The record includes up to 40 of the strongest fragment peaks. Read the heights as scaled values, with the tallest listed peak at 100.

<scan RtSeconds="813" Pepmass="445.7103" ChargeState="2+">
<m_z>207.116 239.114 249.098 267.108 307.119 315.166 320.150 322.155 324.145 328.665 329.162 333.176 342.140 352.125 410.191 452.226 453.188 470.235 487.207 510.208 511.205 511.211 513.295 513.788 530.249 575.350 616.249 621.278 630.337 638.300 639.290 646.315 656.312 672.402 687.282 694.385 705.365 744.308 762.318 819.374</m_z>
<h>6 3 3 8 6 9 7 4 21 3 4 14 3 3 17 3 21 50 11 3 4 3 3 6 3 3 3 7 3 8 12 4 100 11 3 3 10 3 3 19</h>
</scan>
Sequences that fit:
1. AYWHEGK, probability 99%
Modifications: none; Chemical formula: C42H55N11O11; Calculated mass: 889.4083 Da; Cleavages seen: 6 of 6; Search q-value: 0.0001; Stretches of unproven order: none
Fragment annotation:
333.176 → y3
470.235 → y4
656.312 → y5
819.374 → y6
410.191 → y6++
687.282 → b5
744.308 → b6
315.166 → y3-H2O
452.226 → y4-H2O
638.300 → y5-H2O
639.290 → y5-NH3
320.150 → y5-NH3++
239.114 → internal HE-CO
249.098 → internal HE-H2O
267.108 → internal HE
324.145 → internal WH
453.188 → internal WHE
487.207 → internal YWH
510.208 → internal WHEG
616.249 → internal YWHE

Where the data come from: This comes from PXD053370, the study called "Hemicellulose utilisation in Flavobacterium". Sample origin: Flavobacterium sp. F52. Experimental condition: strain: DSM2064 (UW101); material: whole cells; medium: minimal A medium with glucose. Cleaved with trypsin. Run on Orbitrap Fusion.